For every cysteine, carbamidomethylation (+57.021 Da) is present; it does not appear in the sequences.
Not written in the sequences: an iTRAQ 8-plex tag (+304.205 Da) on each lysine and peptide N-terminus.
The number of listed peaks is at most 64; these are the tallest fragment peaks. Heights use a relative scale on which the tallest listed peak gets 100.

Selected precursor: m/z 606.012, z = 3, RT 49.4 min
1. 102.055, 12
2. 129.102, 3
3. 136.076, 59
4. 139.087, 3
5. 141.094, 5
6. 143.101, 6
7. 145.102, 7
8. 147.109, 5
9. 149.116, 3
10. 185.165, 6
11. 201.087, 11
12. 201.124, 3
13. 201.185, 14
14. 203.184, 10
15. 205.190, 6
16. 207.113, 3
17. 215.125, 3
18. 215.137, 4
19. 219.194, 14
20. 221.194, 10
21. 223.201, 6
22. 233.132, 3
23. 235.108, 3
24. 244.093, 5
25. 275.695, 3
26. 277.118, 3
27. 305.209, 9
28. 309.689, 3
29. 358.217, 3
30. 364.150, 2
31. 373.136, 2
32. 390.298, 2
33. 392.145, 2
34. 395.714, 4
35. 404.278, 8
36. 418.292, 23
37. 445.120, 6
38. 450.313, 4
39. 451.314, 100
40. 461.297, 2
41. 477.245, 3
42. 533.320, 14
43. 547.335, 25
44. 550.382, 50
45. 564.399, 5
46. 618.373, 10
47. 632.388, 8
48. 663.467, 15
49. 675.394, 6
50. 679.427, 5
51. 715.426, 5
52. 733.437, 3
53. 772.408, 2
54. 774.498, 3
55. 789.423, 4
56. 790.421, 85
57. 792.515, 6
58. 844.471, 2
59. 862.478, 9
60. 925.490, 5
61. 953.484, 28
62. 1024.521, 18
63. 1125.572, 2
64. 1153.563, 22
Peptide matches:
1) LEAGDYAELVK - secure, 99%
Monoisotopic mass: 1815.0239 Da
Intensity explained: 72%
Bonds covered: 10 of 10
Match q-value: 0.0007
Source protein: Cytoskeleton-associated protein 5 (Ckap5, A0A8I6ALB1)
Residues: 312-322
Neutral mass: 1815.014 Da
Fragment ions: imm E 102.06, imm Y 136.08, int(EA) 201.09, int(YA-CO) 207.11, int(YA) 235.11, int(AGD) 244.09, y2 2+ 275.70, cleaved tag 305.21, int(YAE) 364.15, int(EAGD) 373.14, a1 390.30, b1 418.29, y1 451.31, b2 547.34, y2 550.38, b3 618.37, y3 663.47, b4 675.39, b5-H2O 772.41, y4-H2O 774.50, b5 790.42, y4 792.52, a6 925.49, b6 953.48, b7 1024.52, a8 1125.57, b8 1153.56

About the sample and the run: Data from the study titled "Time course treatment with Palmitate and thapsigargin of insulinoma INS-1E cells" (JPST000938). organism=Rattus rattus. Sample conditions: material: INS-1E insulinoma cells; strain: INS-1E. The enzyme used for digestion was trypsin. Fragmentation: HCD; instrument: LTQ Orbitrap Velos.